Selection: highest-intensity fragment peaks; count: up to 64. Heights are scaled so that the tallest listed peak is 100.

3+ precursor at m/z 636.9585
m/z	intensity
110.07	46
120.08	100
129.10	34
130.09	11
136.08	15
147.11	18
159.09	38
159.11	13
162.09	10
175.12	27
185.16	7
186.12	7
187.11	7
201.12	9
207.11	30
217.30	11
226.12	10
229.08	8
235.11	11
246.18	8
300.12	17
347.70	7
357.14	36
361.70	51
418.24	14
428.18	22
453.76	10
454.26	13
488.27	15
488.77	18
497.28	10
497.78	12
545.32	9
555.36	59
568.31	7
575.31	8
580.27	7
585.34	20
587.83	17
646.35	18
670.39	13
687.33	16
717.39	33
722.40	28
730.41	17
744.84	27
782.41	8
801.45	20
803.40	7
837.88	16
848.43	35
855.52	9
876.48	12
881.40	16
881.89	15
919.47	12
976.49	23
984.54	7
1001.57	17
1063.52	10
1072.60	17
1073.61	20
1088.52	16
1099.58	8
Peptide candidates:
- FSWDNC[Carbamidomethyl]DEGKDPAVIR (prob. 0.99)
Mass error: +3.4 ppm
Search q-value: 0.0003
Species: Homo sapiens
Precursor neutral mass: 1907.854 Da
Order taken from the database: N5-C6, G9-K10, P12-I15
Fragment ions:
- Imm-F, 120.08
- Imm-W, 159.09
- y1, 175.12
- a2, 207.11
- b2, 235.11
- y5, 555.36
- y6, 670.39
- y12++, 687.33
- y13++, 744.84
- y14++, 837.88
- y8, 855.52
- y15++, 881.40
- y9, 984.54
- y10, 1099.58

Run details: Sample source (organism): Homo sapiens. The protease used was trypsin. Run on Q Exactive HF, fragmented with HCD.